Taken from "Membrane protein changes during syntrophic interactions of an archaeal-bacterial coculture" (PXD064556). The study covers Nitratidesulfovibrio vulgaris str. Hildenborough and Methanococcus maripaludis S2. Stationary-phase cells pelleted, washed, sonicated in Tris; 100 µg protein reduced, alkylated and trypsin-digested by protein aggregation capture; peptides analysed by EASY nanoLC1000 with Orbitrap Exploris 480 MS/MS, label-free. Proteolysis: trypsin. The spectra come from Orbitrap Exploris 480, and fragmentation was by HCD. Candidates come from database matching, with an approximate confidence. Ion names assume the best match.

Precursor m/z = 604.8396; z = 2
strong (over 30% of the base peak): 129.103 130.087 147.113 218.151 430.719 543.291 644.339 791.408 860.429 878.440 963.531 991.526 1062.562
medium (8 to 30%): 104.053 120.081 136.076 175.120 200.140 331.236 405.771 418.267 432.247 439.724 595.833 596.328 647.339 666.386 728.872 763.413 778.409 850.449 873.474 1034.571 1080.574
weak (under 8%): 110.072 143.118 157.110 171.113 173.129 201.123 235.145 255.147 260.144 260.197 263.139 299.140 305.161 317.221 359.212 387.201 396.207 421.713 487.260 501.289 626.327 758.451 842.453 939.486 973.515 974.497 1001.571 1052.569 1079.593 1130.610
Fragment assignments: 147.113: y1, 218.151: y2, 331.236: y3, 418.267: y4, 666.386: y6, 939.486: y9, 1052.569: y10, 543.291: b5, 644.339: b6, 791.408: b7, 396.207: b7(2+), 878.440: b8, 439.724: b8(2+), 991.526: b9, 1062.562: b10, 129.103: y1-H2O, 130.087: y1-NH3, 200.140: y2-H2O, 201.123: y2-NH3, 626.327: b6-H2O, 387.201: b7-H2O(2+), 860.429: b8-H2O, 430.719: b8-H2O(2+), 973.515: b9-H2O, 974.497: b9-NH3, 487.260: b9-H2O(2+), 763.413: a7, 850.449: a8, 963.531: a9, 1034.571: a10, 595.833: p-H2O(2+), 596.328: p-NH3(2+), 120.081: F immonium
Match: RLSADTFSLAK, 0.99
Modifications: none
Calculated monoisotopic mass: 1207.6561 Da
Precursor error: +7.1 ppm
Matched intensity: 82%
Bonds covered: 8 of 10
Species: Nitratidesulfovibrio vulgaris
Observed mass: 1207.665 Da
Residues the ladder does not order: S3-D5
Likely also present: MKVYYEKDANLEALK [z=3] - 260.144: b2, 260.197: y2, 359.212: b3, 873.474: y8, 1001.571: y9, 1130.610: y10